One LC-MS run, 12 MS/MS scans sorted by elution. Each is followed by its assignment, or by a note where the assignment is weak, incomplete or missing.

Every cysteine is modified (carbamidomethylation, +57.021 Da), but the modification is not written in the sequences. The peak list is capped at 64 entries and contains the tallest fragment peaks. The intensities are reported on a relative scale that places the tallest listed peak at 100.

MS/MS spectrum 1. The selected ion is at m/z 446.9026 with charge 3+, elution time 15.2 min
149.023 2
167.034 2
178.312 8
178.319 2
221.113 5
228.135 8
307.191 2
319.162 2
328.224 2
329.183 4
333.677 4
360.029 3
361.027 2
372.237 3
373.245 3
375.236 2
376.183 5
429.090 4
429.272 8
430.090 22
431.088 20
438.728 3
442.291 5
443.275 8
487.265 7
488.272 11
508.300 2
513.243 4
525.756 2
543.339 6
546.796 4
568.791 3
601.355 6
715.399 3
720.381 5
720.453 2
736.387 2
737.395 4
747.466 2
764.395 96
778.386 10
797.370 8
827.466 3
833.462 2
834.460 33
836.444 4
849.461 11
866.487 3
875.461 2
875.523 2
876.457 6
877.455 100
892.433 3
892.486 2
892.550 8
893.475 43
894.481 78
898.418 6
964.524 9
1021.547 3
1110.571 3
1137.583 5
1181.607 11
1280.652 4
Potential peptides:
  VSDGHFHTVIAR [fairly high, 90%]
PTMs: none | Error: +1.4 ppm | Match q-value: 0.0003 | Protein match: Protocadherin Fat 4 (FAT4, Q6V0I7) | Species: Homo sapiens
Fragment ions:
mz,ion
319.162,c3
376.183,c4
442.291,z4
513.243,c5
543.339,z5
568.791,z10++
797.370,c7
827.466,z7
898.418,c8
964.524,z8
1021.547,z9
1110.571,c10
1137.583,z10+H
1181.607,c11

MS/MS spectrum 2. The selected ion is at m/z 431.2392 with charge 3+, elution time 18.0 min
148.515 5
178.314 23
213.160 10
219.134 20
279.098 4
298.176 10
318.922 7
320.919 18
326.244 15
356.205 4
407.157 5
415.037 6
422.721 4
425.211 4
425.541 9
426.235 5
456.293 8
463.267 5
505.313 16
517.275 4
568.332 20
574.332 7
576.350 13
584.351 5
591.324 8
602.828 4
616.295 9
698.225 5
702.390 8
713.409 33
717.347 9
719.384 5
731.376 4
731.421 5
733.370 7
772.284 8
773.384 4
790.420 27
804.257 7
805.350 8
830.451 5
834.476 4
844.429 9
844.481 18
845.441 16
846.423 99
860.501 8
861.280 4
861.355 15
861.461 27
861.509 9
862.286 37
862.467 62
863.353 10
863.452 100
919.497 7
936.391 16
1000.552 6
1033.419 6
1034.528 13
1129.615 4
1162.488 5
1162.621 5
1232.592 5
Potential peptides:
  FQGLQQTVDKK [fairly high, 90%]
PTMs: none | Error: +2.0 ppm | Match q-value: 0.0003 | Protein match: Cubilin (CUBN, O60494) | Species: Homo sapiens
Fragment ions:
mz,ion
463.267,c4
574.332,z5
591.324,c5
702.390,z6
719.384,c6
830.451,z7
919.497,c8
1000.552,z9
1034.528,c9
1129.615,z10+H
1162.621,c10

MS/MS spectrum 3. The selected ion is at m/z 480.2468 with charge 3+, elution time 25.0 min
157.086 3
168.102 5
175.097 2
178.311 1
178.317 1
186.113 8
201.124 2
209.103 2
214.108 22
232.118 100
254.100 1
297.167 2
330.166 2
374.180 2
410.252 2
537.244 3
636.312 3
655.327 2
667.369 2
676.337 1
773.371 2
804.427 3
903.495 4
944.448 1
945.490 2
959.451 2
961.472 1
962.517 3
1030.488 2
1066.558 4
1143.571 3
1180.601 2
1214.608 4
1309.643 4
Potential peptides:
  AHALAWHVYNEK [high, 99%]
PTMs: none | Error: +2.2 ppm | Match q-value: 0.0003 | Protein match: Klotho (KL, Q9UEF7) | Species: Homo sapiens
Fragment ions:
mz,ion
209.103,b2
297.167,c3
374.180,z3
410.252,c4
537.244,z4
636.312,z5
655.327,c11++
667.369,c6
676.337,z11++
773.371,z6
804.427,c7
903.495,c8
959.451,z7
1030.488,z8
1066.558,c9
1143.571,z9
1180.601,c10
1214.608,z10
1309.643,c11

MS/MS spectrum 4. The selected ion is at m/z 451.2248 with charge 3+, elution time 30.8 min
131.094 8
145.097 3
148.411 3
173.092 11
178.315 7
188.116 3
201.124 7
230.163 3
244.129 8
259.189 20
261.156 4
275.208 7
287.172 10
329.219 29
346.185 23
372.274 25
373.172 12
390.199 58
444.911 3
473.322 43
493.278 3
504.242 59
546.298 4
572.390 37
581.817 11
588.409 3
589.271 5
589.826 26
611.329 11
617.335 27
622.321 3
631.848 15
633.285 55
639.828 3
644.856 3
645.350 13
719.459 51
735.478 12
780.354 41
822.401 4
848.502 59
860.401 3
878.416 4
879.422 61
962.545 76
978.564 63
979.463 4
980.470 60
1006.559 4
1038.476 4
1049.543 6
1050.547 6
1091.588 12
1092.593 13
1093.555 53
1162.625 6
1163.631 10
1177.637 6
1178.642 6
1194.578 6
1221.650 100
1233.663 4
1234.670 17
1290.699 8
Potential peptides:
  FSLQEAETDRR [fairly high, 90%]
PTMs: none | Error: -0.2 ppm | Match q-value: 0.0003 | Protein match: Protocadherin Fat 4 (FAT4, Q6V0I7) | Species: Homo sapiens
Fragment ions:
mz,ion
493.278,c4
622.321,c5
822.401,c7
860.401,z7
1038.476,c9
1194.578,c10
Probably co-isolated: TAAENEFVTLKK (3+, m/z 450.91): b2 173.092, b3 244.129, y2 275.208, b4 373.172, y5 588.409, y6 735.478, y8 978.564, y10 1178.642

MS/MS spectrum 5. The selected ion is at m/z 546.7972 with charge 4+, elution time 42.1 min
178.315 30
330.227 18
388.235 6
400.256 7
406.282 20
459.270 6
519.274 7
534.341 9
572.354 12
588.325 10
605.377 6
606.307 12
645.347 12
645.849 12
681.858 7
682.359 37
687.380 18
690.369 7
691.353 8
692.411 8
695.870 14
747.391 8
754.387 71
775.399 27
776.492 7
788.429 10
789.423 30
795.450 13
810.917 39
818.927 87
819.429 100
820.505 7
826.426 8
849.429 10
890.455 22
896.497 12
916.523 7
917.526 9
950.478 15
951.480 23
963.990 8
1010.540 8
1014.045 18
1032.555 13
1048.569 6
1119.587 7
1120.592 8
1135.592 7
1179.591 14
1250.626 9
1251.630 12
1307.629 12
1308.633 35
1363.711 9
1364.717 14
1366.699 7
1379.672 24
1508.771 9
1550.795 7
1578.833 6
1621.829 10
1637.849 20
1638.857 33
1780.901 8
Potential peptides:
  KIFQASKEPENTEPPTVIR [high, 99%]
PTMs: none | Error: +0.5 ppm | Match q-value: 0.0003 | Protein match: Low-density lipoprotein receptor-related protein 2 (LRP2, P98164) | Species: Homo sapiens
Fragment ions:
mz,ion
406.282,c3
534.341,c4
588.325,c10++
605.377,c5
645.347,c11++
645.849,c11++ M+1
691.353,y12++
692.411,c6
695.870,c12++
747.391,z13++
795.450,z7
820.505,c7
826.426,z15++
890.455,z16++
896.497,z8
963.990,z17++
1010.540,z9
1014.045,c18++
1780.901,z16+H

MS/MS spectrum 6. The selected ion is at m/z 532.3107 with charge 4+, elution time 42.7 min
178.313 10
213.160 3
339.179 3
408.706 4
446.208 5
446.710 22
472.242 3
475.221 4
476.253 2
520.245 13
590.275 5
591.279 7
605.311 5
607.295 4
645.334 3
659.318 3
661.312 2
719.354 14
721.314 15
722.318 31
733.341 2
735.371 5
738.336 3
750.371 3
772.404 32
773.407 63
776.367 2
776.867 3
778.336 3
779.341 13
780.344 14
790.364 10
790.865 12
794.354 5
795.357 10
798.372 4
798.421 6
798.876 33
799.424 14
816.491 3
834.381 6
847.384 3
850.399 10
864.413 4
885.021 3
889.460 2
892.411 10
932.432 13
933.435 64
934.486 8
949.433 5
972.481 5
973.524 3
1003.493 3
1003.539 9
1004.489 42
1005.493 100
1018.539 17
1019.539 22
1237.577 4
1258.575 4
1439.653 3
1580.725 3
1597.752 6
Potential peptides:
  ILVQARPGQDIRPIGHDIK [low, 60%]
  something else [low, 40%]
Fragment ions:
mz,ion
816.491,c15++
885.021,c16++

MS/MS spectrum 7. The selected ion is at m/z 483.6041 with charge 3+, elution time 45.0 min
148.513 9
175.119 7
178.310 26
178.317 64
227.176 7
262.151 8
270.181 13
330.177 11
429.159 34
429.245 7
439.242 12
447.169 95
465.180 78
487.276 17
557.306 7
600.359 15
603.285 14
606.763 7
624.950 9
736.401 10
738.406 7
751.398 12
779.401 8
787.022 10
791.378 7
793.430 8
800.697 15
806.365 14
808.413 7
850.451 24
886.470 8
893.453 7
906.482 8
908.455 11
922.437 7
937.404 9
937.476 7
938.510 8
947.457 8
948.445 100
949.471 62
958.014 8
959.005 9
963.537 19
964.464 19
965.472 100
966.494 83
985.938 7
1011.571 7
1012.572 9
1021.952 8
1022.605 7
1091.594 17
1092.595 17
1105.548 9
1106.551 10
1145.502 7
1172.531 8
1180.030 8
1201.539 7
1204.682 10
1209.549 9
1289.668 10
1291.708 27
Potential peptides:
  NHAVLPSGGLQISR [fairly high, 90%]
PTMs: none | Error: +0.6 ppm | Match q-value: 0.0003 | Protein match: Hemicentin-1 (HMCN1, Q96RW7) | Species: Homo sapiens
Fragment ions:
mz,ion
175.119,y1
262.151,y2
439.242,c4
487.276,z4
600.359,z5
793.430,c8
850.451,c9
963.537,c10
1011.571,z10
1012.572,z10+H
1091.594,c11
1092.595,c11 M+1
1204.682,c12
1291.708,c13

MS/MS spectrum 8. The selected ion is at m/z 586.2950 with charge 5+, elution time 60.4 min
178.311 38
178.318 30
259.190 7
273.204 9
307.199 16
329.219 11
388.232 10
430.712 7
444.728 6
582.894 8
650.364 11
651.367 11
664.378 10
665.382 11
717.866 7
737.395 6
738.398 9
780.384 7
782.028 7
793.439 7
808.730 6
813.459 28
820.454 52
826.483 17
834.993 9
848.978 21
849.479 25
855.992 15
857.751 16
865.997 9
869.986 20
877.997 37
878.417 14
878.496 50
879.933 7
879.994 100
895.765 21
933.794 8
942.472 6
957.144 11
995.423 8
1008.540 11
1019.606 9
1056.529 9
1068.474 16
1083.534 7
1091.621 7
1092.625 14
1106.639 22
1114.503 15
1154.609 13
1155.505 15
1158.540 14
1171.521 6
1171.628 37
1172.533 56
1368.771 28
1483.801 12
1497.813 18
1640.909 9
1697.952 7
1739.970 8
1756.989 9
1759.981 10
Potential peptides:
  SRPVRDCDDVLQTHPSGTQSGIFNIK [low, 60%]
  something else [low, 40%]
Fragment ions:
mz,ion
307.199,c5++
444.728,c7++
582.894,parent-NH3^5
780.384,c13++
808.730,c22+++
857.751,c23+++
895.765,c24+++
1158.540,z21++

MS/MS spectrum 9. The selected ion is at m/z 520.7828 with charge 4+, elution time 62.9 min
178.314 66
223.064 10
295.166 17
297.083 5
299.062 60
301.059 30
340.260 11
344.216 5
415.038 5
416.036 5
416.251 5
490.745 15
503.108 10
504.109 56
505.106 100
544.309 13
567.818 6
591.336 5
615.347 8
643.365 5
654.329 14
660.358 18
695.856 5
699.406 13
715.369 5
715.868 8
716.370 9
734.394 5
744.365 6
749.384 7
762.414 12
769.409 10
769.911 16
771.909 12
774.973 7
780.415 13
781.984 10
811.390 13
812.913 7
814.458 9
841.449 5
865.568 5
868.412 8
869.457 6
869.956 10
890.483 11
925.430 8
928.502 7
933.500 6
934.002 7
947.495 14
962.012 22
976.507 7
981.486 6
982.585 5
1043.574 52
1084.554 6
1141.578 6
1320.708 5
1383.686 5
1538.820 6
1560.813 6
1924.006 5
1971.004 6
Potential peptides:
  IGDLQAFQGHGAGNLAGLKGR [high, 99%]
PTMs: none | Error: +2.3 ppm | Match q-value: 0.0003 | Protein match: Amino acid transporter heavy chain SLC3A2 (SLC3A2, P08195) | Species: Homo sapiens
Fragment ions:
mz,ion
344.216,z3
416.251,c4
544.309,c5
567.818,z12++
615.347,c6
660.358,z14++
762.414,c7
769.409,z16++
769.911,z16++ M+1
812.913,c17++
841.449,y17++
869.457,c18++
869.956,c18++ M+1
890.483,c8
933.500,c19++
934.002,c19++ M+1
947.495,c9
962.012,c20++
1084.554,c10
1141.578,c11
1320.708,z14+H
1383.686,c14
1538.820,z16+H

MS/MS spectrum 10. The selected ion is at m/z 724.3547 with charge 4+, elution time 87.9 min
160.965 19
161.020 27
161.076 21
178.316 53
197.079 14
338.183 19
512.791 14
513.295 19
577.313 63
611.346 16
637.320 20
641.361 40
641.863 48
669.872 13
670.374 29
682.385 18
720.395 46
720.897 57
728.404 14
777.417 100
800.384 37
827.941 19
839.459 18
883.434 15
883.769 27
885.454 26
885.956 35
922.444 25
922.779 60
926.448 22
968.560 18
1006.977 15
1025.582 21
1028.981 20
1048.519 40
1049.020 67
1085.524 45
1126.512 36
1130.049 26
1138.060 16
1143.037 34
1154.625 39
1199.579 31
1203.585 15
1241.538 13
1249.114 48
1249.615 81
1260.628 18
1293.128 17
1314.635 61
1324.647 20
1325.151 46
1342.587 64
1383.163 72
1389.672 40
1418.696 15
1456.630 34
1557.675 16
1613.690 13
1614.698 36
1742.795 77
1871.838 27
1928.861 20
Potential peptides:
  TEEIFYYYDTNTGKEGKLDIVMHK [high, 99%]
PTMs: none | Error: +1.8 ppm | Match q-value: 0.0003 | Protein match: Olfactomedin-4 (OLFM4, Q6UX06) | Species: Homo sapiens
Fragment ions:
mz,ion
512.791,z9++
577.313,z10++
611.346,z5
637.320,c5
641.361,z11++
641.863,z11++ M+1
669.872,z12++
720.395,z13++
720.897,z13++ M+1
728.404,y13++
777.417,z14++
800.384,c6
827.941,z15++
839.459,z7
883.434,z22+++
883.769,z22+++ M+1
885.454,z16++
885.956,z16++ M+1
922.444,c23+++
922.779,c23+++ M+1
926.448,z23+++
968.560,z8+H
1025.582,z9+H
1028.981,c17++
1048.519,z18++
1049.020,z18++ M+1
1085.524,c18++
1126.512,c8
1130.049,z19++
1138.060,y19++
1143.037,c19++
1154.625,z10+H
1199.579,c20++
1203.585,z20++
1241.538,c9
1249.114,c21++
1249.615,c21++ M+1
1314.635,c22++
1324.647,z22++
1325.151,z22++ M+1
1342.587,c10
1383.163,c23++
1456.630,c11
1557.675,c12
1613.690,c13-H
1614.698,c13
1742.795,c14
1871.838,c15
1928.861,c16

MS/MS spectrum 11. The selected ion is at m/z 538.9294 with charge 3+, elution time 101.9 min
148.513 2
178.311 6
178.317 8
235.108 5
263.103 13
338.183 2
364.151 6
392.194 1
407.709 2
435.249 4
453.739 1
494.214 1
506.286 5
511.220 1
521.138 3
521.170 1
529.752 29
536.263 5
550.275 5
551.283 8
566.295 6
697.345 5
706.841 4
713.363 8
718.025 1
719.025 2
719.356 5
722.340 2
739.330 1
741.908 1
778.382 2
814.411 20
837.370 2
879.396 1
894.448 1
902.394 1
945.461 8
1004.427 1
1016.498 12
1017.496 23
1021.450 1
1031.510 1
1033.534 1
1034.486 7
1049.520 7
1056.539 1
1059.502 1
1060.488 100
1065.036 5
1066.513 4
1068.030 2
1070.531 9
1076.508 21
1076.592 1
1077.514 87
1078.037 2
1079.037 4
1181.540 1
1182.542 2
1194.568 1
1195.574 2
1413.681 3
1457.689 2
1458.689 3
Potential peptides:
  WAFNWDTKDIYR [fairly high, 90%]
PTMs: none | Error: +2.3 ppm | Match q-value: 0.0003 | Protein match: Hyaluronidase-1 (HYAL1, Q12794) | Species: Homo sapiens
Fragment ions:
mz,ion
338.183,y2
435.249,z3
536.263,c4
550.275,z4
551.283,z4+H
566.295,y4
706.841,z11++
722.340,c5
837.370,c6
894.448,z7
1066.513,c8
1181.540,c9
1182.542,c9 M+1
1194.568,z9
1195.574,z9+H
1413.681,z11+H
1457.689,c11
1458.689,c11 M+1

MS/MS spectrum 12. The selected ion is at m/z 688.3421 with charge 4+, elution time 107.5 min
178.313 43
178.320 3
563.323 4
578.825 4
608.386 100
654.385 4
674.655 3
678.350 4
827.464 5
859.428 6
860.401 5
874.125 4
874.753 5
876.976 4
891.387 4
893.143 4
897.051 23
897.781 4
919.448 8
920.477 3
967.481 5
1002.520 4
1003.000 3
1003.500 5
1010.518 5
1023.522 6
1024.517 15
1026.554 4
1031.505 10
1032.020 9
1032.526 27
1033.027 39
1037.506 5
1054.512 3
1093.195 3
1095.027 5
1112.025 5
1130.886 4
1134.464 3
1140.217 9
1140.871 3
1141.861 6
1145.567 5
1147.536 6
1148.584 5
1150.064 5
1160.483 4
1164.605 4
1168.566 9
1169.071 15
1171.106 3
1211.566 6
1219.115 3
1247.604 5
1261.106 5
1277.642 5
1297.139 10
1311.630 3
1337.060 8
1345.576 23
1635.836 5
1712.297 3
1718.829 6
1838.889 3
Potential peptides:
  LTVMTDLEDKNEWKNCIDITGVR [fairly high, 90%]
PTMs: only the fixed ones | Error: -0.8 ppm | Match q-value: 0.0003 | Protein match: Vesicular integral-membrane protein VIP36 (LMAN2, Q12907) | Species: Homo sapiens
Fragment ions:
mz,ion
563.323,c5
678.350,c6
920.477,c8
1031.505,z9
1037.506,z17++
1054.512,c17++
1095.027,z18++
1112.025,c18++
1168.566,c19++
1169.071,c19++ M+1
1247.604,c21++
1277.642,c11
1297.139,c22++

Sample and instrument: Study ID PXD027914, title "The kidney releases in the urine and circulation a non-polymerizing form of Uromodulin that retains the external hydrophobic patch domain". Sample from Homo sapiens. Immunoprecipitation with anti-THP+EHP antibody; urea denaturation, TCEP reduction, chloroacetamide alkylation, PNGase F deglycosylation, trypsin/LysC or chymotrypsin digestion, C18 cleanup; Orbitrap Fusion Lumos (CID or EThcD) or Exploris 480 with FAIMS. Conditions of this sample: method: Orbitrap Fusion Lumos, trypsin digest, EThcD. Protease: trypsin. Tandem mass spectra were obtained by EThcD.